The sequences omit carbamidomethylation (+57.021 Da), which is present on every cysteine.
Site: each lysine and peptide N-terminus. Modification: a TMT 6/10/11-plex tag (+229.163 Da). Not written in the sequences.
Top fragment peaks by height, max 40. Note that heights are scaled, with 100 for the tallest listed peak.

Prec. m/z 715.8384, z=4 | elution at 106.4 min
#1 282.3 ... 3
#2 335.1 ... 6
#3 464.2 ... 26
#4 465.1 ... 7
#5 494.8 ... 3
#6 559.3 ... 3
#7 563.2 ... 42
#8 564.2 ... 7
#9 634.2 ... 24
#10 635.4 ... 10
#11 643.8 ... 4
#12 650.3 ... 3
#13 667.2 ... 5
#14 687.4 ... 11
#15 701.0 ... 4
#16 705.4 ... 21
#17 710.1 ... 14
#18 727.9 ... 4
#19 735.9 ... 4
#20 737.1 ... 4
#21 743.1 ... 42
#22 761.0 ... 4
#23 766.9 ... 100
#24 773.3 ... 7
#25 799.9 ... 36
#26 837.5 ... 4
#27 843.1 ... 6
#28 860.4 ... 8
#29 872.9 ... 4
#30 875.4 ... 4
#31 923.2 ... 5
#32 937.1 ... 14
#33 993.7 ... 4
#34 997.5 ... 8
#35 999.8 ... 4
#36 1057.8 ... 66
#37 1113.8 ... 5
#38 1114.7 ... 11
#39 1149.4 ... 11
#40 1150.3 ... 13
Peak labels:
ion	m/z
y2	335.1
y3	464.2
y4	563.2
y4++	282.3
y5	634.2
y12++	735.9
y15++	937.1
y16++	993.7
y19++	1150.3
b6	875.4
b15++	999.8
b18++	1149.4
b16++ or y17++	1057.8
y3 13C	465.1
y4 13C	564.2
Best match: TETGQELECLQDHLDDLAVECR
Conf.: 0.99
Competing matches: none
Modified residues: only the fixed ones | Molecular formula: C114[13C]4H191N32[15N]O45S2 | Monoisotopic mass: 2859.3218 Da | Precursor error: +0.9 ppm | Share of listed intensity explained: 42% | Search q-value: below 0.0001 | Protein: Golgi apparatus protein 1 (Glg1, Q61543) | Position in protein: 647-668 | Protein's organism: Mus musculus

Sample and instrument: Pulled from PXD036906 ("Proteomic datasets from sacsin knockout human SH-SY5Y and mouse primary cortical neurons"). Sample origin: Mus musculus. Protease used: trypsin. Fragmentation used: CID. Fragment tolerance: 0.5 m/z.